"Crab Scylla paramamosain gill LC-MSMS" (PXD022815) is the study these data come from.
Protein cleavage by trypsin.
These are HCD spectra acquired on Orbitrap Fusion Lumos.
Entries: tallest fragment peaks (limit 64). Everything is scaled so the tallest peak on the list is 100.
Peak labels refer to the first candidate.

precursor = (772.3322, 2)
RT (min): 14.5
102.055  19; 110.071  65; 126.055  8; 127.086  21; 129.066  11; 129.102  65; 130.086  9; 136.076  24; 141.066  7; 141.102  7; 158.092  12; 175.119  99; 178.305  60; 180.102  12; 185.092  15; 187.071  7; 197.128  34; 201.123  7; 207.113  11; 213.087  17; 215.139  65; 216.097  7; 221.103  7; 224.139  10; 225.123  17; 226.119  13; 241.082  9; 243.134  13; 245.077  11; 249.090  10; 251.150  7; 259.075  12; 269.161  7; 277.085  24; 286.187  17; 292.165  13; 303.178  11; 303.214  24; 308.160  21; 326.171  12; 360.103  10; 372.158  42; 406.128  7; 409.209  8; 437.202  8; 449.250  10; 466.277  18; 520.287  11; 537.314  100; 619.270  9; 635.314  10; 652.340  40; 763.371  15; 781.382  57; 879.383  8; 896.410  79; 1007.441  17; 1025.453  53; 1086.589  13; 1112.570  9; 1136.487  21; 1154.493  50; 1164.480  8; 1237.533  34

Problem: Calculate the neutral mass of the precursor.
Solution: Mass (neutral) 1542.650 Da, computed as (m/z − 1.00728) × 2.

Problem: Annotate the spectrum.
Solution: 102.055: a1+, 136.076: imm(Y), 158.092: y1-NH3+, 175.119: y1+, 187.071: internal DA, 215.139: a2+, 225.123: b2-H2O+, 243.134: b2+, 245.077: internal ED, 249.090: internal M(ox)E-CO, 259.075: internal M(ox)E-H2O, 277.085: internal M(ox)E, 286.187: y2-NH3+, 292.165: internal YK, 303.214: y2+, 326.171: b3-CH4SO+, 360.103: internal DED, 372.158: b3-H2O+, 406.128: internal M(ox)EE, 449.250: y3-NH3+, 466.277: y3+, 520.287: y4-NH3+, 537.314: y4+, 635.314: y5-NH3+, 652.340: y5+, 763.371: y6-H2O+, 781.382: y6+, 879.383: y7-NH3+, 896.410: y7+, 1007.441: y8-H2O+, 1025.453: y8+, 1136.487: y9-H2O+, 1154.493: y9+, 1237.533: y10-CH4SO+

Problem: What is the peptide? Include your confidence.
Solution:
* ELM(ox)EEDEDAYKR - almost certain